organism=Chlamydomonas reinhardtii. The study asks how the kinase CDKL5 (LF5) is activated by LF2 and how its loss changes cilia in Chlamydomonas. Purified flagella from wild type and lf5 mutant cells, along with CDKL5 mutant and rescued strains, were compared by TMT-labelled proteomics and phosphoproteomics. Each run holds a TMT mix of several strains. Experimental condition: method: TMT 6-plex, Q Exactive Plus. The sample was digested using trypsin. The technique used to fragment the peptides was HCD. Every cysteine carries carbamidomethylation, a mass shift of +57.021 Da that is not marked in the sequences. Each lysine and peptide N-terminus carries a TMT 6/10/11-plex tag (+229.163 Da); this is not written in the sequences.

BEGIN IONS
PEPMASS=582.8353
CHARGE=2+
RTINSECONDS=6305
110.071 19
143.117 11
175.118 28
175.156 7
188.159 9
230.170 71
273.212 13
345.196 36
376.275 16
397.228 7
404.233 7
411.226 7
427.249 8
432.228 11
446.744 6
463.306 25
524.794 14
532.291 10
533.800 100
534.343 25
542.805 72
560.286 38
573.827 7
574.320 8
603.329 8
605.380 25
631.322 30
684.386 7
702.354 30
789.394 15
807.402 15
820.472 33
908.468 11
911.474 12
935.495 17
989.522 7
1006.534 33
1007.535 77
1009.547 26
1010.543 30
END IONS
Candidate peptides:
  DSQAASK | 99%
Modifications: only the fixed ones
Theoretical neutral mass: 1163.6552 Da
Mass error: +0.7 ppm
Bonds covered: 6 of 6
Source protein: ribose-5-phosphate isomerase (CHLRE_03g187450v5, A8IRQ1)
Residues: 223-229
Neutral mass: 1163.656 Da
Assigned peaks:
376.28	y1+
463.31	y2+
534.34	y3+
605.38	y4+
820.47	y6+
345.20	b1+
432.23	b2+
560.29	b3+
631.32	b4+
702.35	b5+
789.39	b6+
404.23	a2+
532.29	a3+
603.33	a4+
573.83	precursor-H2O++
574.32	precursor-NH3++
230.17	tag ion